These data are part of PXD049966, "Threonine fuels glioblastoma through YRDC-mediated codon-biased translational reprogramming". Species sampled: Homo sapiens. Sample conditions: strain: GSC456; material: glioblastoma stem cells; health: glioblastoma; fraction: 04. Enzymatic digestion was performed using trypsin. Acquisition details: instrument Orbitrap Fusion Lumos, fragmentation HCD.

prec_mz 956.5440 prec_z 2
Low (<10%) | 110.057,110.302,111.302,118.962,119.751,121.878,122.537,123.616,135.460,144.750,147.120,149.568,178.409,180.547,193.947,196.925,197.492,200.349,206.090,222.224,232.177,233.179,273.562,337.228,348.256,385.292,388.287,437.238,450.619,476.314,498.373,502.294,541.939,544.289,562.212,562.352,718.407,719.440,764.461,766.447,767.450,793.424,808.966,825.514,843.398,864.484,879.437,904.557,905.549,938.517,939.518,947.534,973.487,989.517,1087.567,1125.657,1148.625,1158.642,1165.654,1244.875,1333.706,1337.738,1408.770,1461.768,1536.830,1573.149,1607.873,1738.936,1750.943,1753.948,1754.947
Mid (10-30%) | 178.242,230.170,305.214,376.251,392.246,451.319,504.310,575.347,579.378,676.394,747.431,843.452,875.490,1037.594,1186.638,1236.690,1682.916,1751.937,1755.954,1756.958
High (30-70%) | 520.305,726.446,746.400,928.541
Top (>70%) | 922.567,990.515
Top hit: [+304.2071]-AQATAQDPVFQK[+304.2071]
Estimated confidence: 99%
Molecular formula: C73[13C]14H140N18[15N]4O25 | Theoretical neutral mass: 1911.0711 Da | Precursor error: +1.2 ppm | Organism: Homo sapiens | Stretches of unproven order: none
Annotated peaks:
451.319  y1 +K[+304.2071]
579.378  y2 +Q
726.446  y3 +F
825.514  y4 +V
922.567  y5 +P
1037.594  y6 +D
1165.654  y7 +Q
1236.690  y8 +A
1337.738  y9 +T
1408.770  y10 +A
1536.830  y11 +Q
376.251  b1 +[+304.2071]-A
504.310  b2 +Q
575.347  b3 +A
676.394  b4 +T
747.431  b5 +A
875.490  b6 +Q
990.515  b7 +D
1087.567  b8 +P
1186.638  b9 +V
1333.706  b10 +F
1461.768  b11 +Q
562.352  y2-17
1148.625  y7-17
973.487  b7-17
348.256  a1
476.314  a2
719.440  a5
1158.642  a9
947.534  p-18(2+)
305.214  whole tag